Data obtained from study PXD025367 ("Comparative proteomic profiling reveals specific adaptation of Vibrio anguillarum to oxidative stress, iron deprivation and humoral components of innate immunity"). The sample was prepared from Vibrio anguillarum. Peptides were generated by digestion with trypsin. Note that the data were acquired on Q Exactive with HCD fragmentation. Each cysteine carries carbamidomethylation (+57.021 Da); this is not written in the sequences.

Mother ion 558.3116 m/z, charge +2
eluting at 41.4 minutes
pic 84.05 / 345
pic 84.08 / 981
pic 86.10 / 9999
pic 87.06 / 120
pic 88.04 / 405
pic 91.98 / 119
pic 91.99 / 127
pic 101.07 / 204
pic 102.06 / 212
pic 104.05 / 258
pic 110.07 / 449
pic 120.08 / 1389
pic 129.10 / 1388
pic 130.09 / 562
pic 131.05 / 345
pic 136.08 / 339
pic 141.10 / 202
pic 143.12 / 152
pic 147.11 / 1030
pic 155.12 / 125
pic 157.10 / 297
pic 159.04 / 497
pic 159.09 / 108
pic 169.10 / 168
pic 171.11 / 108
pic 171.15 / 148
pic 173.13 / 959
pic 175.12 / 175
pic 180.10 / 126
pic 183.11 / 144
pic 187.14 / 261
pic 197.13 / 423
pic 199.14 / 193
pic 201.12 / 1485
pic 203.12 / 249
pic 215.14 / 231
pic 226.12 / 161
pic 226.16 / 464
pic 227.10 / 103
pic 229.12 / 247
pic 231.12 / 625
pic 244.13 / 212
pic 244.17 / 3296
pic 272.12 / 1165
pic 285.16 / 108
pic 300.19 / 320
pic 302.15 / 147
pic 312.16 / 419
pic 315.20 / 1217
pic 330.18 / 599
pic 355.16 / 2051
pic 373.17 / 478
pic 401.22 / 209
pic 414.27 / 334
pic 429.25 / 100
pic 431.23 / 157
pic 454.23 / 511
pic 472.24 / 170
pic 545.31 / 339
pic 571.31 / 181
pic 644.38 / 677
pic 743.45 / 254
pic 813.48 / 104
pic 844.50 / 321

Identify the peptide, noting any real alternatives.
[Carbamyl]-DITVVMVAPK
Confidence in the match: very likely, 90%
Alternative assignments: none

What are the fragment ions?
84.08  imm(K-NH3)
86.10  imm(L/I)
88.04  imm(D)
104.05  imm(M)
129.10  y1-H2O
130.09  y1-NH3
131.05  a1
141.10  internal AP-CO
143.12  internal VA-CO
147.11  y1
159.04  b1
169.10  internal AP
171.11  internal VA
171.15  internal VV-CO
173.13  internal TV-CO
183.11  internal TV-H2O
187.14  internal IT-CO
197.13  internal IT-H2O
199.14  internal VV
201.12  internal TV
203.12  internal VM-CO
215.14  internal IT
226.16  y2-H2O
231.12  internal VM
244.13  a2
244.17  y2
272.12  b2
300.19  internal TVV
302.15  internal MVA
315.20  y3
330.18  internal VVM
355.16  b3-H2O
373.17  b3
401.22  internal VMVA
414.27  y4
429.25  internal VVMV
431.23  internal TVVM
454.23  b4-H2O
472.24  b4
545.31  y5
571.31  b5
644.38  y6
743.45  y7
844.50  y8